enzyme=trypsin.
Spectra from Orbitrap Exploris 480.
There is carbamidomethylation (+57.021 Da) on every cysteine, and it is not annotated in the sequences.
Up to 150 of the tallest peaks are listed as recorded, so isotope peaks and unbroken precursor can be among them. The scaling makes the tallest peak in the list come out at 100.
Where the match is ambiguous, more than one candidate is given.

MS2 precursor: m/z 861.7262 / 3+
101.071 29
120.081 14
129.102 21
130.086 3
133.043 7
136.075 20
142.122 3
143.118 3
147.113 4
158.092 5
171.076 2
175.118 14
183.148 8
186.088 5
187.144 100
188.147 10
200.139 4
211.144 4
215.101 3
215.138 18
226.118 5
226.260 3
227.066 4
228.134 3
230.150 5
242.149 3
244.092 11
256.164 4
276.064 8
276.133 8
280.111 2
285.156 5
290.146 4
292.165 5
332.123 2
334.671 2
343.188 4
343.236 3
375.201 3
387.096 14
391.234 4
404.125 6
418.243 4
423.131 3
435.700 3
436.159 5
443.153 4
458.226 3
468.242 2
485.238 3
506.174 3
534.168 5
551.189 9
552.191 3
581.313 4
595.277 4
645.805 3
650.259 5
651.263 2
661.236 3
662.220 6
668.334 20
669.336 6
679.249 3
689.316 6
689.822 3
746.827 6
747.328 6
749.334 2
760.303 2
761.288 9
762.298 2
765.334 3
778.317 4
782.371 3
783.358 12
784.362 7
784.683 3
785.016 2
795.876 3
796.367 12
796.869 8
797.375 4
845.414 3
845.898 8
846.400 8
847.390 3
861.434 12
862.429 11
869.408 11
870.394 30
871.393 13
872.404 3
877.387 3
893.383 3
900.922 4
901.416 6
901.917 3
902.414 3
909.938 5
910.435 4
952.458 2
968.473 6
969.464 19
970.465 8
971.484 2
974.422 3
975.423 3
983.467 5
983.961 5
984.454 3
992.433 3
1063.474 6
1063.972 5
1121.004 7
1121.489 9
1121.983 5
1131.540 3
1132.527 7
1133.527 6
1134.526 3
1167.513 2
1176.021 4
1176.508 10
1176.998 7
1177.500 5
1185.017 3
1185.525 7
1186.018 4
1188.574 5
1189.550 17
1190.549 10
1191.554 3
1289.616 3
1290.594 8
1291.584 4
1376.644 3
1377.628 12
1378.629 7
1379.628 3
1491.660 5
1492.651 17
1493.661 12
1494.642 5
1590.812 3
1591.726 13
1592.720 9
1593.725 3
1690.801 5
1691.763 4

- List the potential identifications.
  TIQDCFQVVDSTGYVSN[Deamidated]SYKDR [99%]

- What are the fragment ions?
  187.144 → a2
870.394 → y7
101.071 → imm. Q
136.075 → imm. Y
668.334 → y5
969.464 → y8
215.138 → b2
1189.550 → y10
1492.651 → y13
175.118 → y1
120.081 → imm. F
1591.726 → y14
871.393 → y7 isotope
796.367 → y14++
1377.628 → y12
783.358 → y6
1493.661 → y13 isotope
244.092 → int(QD)
1190.549 → y10 isotope
1176.508 → y20-NH3++
188.147 → a2 isotope
1592.720 → y14 isotope
551.189 → int(QDCF)
970.465 → y8 isotope
276.133 → int(FQ)
796.869 → y14++ isotope
845.898 → y15++
846.400 → y15++ isotope
276.064 → int(DC)
1290.594 → y11
1378.629 → y12 isotope
1132.527 → y9
1121.004 → y19++
133.043 → imm. C(cam)
784.362 → y6 isotope
1185.525 → y20++ isotope
1063.474 → y18++
746.827 → y13++
669.336 → y5 isotope
901.416 → y16-NH3++
404.125 → int(QDC)
689.316 → y12++
1133.527 → y9 isotope
747.328 → y13++ isotope
1063.972 → y18++ isotope
983.961 → y17++ isotope
983.467 → y17++
1690.801 → y15
909.938 → y16++
158.092 → y1-NH3
292.165 → int(YK)
1186.018 → y20++ 2nd isotope
581.313 → y4
1176.021 → y20-H2O++
595.277 → y10++
797.375 → y14++ 2nd isotope
290.146 → y2
900.922 → y16-H2O++
418.243 → y3
910.435 → y16++ isotope
200.139 → int(QV-CO)
1593.725 → y14 2nd isotope
1185.017 → y20++
901.917 → y16-NH3++ isotope
552.191 → int(QDCF) isotope
1379.628 → y12 2nd isotope
485.238 → y8++
423.131 → int(DCF)
215.101 → int(VD)
1191.554 → y10 2nd isotope
893.383 → b7
375.201 → int(FQV)
228.134 → int(QV)
902.414 → y16-NH3++ 2nd isotope
689.822 → y12++ isotope
242.149 → int(IQ)
435.700 → y7++
645.805 → y11++
458.226 → b4
1134.526 → y9 2nd isotope
765.334 → b6
984.454 → y17++ 2nd isotope
334.671 → y5++